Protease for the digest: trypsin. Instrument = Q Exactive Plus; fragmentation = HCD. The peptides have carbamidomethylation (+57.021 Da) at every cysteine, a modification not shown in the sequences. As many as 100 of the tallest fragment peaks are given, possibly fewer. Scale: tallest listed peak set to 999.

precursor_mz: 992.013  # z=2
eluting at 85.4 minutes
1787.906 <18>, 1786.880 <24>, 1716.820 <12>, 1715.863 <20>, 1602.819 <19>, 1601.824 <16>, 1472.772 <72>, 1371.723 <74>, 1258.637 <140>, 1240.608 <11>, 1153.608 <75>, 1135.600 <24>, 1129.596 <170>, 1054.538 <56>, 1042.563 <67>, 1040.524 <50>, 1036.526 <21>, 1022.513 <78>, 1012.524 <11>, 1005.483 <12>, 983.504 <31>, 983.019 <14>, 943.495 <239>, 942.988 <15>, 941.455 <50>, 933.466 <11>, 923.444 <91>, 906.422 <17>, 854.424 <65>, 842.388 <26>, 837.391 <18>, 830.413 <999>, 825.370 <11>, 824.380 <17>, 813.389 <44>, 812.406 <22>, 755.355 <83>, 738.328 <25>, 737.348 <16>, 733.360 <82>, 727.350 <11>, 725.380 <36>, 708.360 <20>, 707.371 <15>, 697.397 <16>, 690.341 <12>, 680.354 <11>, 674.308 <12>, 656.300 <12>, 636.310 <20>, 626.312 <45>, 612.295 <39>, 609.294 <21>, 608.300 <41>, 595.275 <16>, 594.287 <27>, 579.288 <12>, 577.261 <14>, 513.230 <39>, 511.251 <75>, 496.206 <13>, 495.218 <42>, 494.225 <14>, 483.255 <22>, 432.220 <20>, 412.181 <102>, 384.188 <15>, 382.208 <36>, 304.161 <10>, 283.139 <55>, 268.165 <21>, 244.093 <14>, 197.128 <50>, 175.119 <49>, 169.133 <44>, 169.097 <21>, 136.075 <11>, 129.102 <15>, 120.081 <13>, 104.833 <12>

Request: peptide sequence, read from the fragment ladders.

The 2+ precursor ion, m/z 992.013, has neutral mass 1982.011 Da.

y ladder, read from the C-terminal end, beginning with water plus a proton (19.018):
y1 175.119: +156.101 = R
y2 304.161: +129.042 = E
y3 432.220: +128.059 = Q
y4 579.288: +147.068 = F
y5 636.310: +57.022 = G
y6 733.360: +97.050 = P
y7 830.413: +97.053 = P
y8 943.495: +113.082 = L/I
y9 1042.563: +99.068 = V
y10 1129.596: +87.033 = S
y11 1258.637: +129.041 = E
y12 1371.723: +113.086 = L/I
y13 1472.772: +101.049 = T
y14 1601.824: +129.052 = E
y15 1715.863: +114.039 = N
Beyond the last y ion, up to the whole peptide (MH+): 267.16 = residues left unassigned

Take a proton (1.007) as the start and read the b series from the N-terminus:
b2 197.128: +196.121 = perhaps P + V (order unknown)
b3 268.165: +71.037 = A
b4 382.208: +114.043 = N
b5 511.251: +129.043 = E
b6 612.295: +101.044 = T
b7 725.380: +113.085 = L/I
b8 854.424: +129.044 = E
b9 941.455: +87.031 = S
b10 1040.524: +99.069 = V
b11 1153.608: +113.084 = L/I

So far the sequence reads <gap 196.121>ANETLESVLPPGFQER, with masses in place of the unread parts. I and L are not distinguished.

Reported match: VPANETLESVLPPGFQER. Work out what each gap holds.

Gap 196.121 -> VP (196.121)
Whole peptide: calculated 1982.011 Da, measured 1982.011.

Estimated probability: 0.99
Assignments: 120.08 imm. F | 169.10 int PA | 169.13 a2 | 175.12 y1 | 197.13 b2 | 244.09 int NE | 268.17 b3 | 283.14 int PAN | 304.16 y2 | 382.21 b4 | 412.18 int PANE | 432.22 y3 | 483.26 a5 | 494.23 b5-NH3 | 511.25 b5 | 513.23 int PANET | 579.29 y4 | 594.29 b6-H2O | 595.28 b6-NH3 | 612.30 b6 | 626.31 int PANETL | 636.31 y5 | 656.30 int PPGFQE | 707.37 b7-H2O | 708.36 b7-NH3 | 725.38 b7 | 733.36 y6 | 812.41 y7-H2O | 813.39 y7-NH3 | 830.41 y7 | 837.39 b8-NH3 | 854.42 b8 | 923.44 b9-H2O | 933.47 y17-H2O(2+) | 941.46 b9 | 943.50 y8 | 983.50 prec-NH3(2+) | 1012.52 a10 | 1022.51 b10-H2O | 1040.52 b10 | 1042.56 y9 | 1129.60 y10 | 1135.60 b11-H2O | 1153.61 b11 | 1258.64 y11 | 1371.72 y12 | 1472.77 y13 | 1601.82 y14 | 1602.82 y14 13C | 1715.86 y15 | 1786.88 y16